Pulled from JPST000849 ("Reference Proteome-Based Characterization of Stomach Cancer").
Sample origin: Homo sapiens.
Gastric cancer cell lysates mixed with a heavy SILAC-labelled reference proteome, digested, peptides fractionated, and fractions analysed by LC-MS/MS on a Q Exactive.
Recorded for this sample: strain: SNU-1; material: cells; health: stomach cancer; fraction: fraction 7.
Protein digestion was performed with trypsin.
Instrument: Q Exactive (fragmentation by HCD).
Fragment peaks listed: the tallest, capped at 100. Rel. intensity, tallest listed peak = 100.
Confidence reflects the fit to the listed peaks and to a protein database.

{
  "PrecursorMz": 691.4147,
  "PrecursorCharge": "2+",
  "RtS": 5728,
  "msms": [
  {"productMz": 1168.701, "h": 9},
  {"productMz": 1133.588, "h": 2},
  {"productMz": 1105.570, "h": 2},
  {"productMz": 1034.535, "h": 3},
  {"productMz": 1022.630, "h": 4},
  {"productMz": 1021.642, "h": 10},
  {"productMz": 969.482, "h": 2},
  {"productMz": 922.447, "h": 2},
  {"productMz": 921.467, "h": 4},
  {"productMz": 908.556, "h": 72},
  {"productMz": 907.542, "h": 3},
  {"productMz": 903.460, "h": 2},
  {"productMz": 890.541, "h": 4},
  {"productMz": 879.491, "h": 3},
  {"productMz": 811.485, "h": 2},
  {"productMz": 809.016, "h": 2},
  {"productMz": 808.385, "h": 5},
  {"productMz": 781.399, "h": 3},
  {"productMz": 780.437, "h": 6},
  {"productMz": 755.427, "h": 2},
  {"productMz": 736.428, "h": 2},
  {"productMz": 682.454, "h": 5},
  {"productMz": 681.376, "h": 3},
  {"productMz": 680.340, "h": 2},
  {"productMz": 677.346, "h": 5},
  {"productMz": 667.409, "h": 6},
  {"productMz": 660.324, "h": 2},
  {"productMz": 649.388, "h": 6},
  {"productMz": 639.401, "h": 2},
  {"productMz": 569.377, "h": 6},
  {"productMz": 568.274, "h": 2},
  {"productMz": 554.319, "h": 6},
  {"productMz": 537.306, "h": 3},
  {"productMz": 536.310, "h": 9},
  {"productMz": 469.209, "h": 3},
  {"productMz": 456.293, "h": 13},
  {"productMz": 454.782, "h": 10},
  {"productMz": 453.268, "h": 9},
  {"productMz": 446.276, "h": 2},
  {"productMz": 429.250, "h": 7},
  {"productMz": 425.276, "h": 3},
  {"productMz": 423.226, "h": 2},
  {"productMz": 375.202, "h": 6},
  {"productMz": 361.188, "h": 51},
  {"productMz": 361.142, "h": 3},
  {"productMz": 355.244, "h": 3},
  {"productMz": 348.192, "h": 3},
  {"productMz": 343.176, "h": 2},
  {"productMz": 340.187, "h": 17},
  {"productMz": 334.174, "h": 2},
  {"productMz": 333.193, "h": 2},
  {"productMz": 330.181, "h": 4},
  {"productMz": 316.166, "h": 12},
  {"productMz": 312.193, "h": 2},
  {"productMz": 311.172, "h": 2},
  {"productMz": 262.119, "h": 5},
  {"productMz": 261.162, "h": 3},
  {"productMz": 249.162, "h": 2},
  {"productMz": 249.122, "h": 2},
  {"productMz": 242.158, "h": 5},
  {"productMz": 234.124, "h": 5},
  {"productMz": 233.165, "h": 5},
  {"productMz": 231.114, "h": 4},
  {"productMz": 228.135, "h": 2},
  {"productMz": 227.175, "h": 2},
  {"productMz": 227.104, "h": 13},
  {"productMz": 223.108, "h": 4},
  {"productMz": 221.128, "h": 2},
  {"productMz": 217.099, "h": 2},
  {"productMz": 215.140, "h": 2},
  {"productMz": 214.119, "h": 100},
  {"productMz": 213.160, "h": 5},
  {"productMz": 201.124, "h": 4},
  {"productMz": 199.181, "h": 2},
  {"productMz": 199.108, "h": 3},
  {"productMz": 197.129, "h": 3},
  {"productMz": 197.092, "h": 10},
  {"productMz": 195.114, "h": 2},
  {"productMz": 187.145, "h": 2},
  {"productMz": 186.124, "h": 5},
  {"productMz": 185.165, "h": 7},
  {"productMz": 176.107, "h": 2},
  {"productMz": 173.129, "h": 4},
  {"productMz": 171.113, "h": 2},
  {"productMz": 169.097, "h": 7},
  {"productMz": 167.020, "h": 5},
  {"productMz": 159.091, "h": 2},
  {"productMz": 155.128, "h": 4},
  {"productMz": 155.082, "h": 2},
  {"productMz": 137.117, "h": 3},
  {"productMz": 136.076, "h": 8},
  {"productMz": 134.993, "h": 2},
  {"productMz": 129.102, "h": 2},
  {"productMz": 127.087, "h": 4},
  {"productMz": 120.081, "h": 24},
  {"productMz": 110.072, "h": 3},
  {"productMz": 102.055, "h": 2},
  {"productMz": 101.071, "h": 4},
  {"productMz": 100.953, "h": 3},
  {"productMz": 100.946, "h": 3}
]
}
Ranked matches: {"VNFLPEIITLSK[Label:13C(6)15N(2)]": 0.99}
Elemental formula: C59[13C]6H108N12[15N]2O18 | Error: +2.9 ppm | Matched intensity: 67% | Bond coverage: 9 of 11 | Protein match: Cytoplasmic dynein 1 heavy chain 1 (DYNC1H1, Q14204) | Residues: 737-748 | Precursor neutral mass: 1380.815 Da | Stretches of unproven order: V1-N2, P5-E6
Matched peaks: 102.055 (imm E); 120.081 (imm F); 137.117 (y1-H2O); 155.128 (y1); 173.129 (internal LS-CO); 186.124 (a2); 187.145 (internal IT-CO); 197.092 (b2-NH3); 197.129 (internal IT-H2O); 199.108 (internal PE-CO); 199.181 (internal II-CO); 201.124 (internal LS); 214.119 (b2); 215.140 (internal IT); 227.104 (internal PE); 227.175 (internal II); 233.165 (internal FL-CO); 234.124 (internal NF-CO); 242.158 (y2); 261.162 (internal FL); 262.119 (internal NF); 333.193 (a3); 340.187 (internal LPE); 343.176 (b3-H2O); 355.244 (y3); 361.188 (b3); 375.202 (internal NFL); 446.276 (y8-NH3++); 453.268 (internal LPEI); 454.782 (y8++); 456.293 (y4); 554.319 (internal PEIIT); 569.377 (y5); 682.454 (y6); 890.541 (y8-H2O); 908.556 (y8); 1021.642 (y9); 1168.701 (y10)